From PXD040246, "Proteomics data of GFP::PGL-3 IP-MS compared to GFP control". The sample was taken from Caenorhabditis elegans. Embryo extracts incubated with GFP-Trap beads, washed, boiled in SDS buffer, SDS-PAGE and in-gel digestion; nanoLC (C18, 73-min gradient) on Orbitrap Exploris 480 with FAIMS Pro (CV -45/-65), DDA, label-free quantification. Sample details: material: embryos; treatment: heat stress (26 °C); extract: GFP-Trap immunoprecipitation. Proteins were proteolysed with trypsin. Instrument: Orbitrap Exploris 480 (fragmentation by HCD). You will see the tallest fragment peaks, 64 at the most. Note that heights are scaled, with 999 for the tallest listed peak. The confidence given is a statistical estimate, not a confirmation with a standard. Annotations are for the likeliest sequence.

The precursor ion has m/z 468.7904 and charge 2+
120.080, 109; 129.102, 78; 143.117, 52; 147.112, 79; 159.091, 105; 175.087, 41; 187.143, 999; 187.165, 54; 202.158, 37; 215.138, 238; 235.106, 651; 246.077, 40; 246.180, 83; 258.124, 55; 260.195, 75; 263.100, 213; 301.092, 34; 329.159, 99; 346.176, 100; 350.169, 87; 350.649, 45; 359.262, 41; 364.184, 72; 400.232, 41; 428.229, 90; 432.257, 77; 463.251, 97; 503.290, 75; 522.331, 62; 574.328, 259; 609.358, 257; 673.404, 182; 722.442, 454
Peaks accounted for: 129.102 y1-H2O | 147.112 y1 | 187.143 a2 | 215.138 b2 | 260.195 y2 | 346.176 internal-ISY-H2O | 350.169 internal-SYV | 359.262 y3 | 364.184 internal-ISY | 463.251 internal-ISYV | 522.331 y4 | 609.358 y5 | 722.442 y6
Rank 1: TLISYVLK
Match probability: 0.99
PTMs: none
Molecular formula: C45H77N9O12
Intensity explained: 53%
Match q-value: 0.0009
Protein: Inactive angiotensin-converting enzyme-related protein (acn-1, Q18581)
Residues: 675-682